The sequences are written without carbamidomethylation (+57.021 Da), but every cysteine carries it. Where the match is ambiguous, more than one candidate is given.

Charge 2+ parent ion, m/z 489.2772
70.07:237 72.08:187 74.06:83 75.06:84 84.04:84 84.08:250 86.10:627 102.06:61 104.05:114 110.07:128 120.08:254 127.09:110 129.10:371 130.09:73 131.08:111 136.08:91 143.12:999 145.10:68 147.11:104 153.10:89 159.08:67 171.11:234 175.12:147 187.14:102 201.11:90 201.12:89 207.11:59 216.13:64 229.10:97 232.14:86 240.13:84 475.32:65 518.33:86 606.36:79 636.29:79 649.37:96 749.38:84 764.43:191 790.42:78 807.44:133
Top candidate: GISAMSK[Carbamyl]LK 85%
Mods: carbamylation on K7; Theoretical neutral mass: 976.5376 Da; Error: +2.3 ppm; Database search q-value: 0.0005; Precursor neutral mass: 976.540 Da; Stretches of unproven order: G1-I2, S3-A4, S6-L8
Annotated peaks:
immonium K-NH3: 84.08
immonium L/I: 86.10
immonium M: 104.05
y1-H2O+: 129.10
y1-NH3+: 130.09
int. SA-CO: 131.08
a2+: 143.12
y1+: 147.11
b2-H2O+: 153.10
int. SA: 159.08
b2+: 171.11
int. IS: 201.12
b3-H2O+: 240.13
y4+: 518.33
y5+: 649.37
y7-NH3+: 790.42
y7+: 807.44

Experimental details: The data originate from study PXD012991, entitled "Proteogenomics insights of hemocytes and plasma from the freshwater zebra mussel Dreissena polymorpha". Species: Dreissena polymorpha. The proteins were cleaved with trypsin. The mass spectrometer was Q Exactive.